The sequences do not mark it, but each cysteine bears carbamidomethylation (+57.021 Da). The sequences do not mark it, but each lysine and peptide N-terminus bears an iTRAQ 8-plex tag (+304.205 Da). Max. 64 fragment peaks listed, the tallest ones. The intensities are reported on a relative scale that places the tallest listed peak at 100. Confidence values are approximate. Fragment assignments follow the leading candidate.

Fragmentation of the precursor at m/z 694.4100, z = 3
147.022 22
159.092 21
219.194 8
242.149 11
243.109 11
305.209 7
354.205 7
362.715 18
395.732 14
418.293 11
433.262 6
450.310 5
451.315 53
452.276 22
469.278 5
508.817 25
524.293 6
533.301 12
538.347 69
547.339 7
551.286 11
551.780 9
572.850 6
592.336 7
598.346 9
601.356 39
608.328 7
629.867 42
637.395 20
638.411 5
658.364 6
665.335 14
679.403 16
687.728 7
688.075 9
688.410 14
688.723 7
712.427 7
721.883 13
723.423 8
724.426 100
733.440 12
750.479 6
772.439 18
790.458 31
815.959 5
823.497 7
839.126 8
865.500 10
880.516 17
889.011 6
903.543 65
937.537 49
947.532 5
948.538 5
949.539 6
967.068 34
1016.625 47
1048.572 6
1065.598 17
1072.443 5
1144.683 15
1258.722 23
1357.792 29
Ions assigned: 451.32: y1 +K; 538.35: y2 +S; 724.43: y3 +W; 362.72: y3 2+; 823.50: y4 +V; 880.52: y5 +G; 937.54: y6 +G; 469.28: y6 2+; 1065.60: y7 +Q; 533.30: y7 2+; 418.29: b1 +L; 547.34: b2 +E; 733.44: b4 +SV; 790.46: b5 +G; 903.54: b6 +L; 1016.63: b7 +L; 1144.68: b8 +Q; 1258.72: b10 +GG; 1357.79: b11 +V; 354.21: y3-NH3 2+; 1048.57: y7-NH3; 524.29: y7-H2O 2+; 772.44: b5-H2O; 688.41: precursor-H2O 3+; 242.15: internal LQ; 243.11: internal QGG; 159.09: imm W; 305.21: tag ion
Call: LESVGLLQGGVWSK
Probability correct: 99%
Modified residues: only the fixed ones | Calculated monoisotopic mass: 2080.2142 Da | Mass error: -2.9 ppm | Bond coverage: 12 of 13 | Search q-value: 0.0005 | Species: Phaeodactylum tricornutum | Precursor neutral mass: 2080.208 Da

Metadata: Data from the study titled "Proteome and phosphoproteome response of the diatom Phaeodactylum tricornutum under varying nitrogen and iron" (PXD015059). The sample was sourced from Phaeodactylum tricornutum. Sample details: material: cells. The protease used was trypsin. Instrument = LTQ Orbitrap Velos.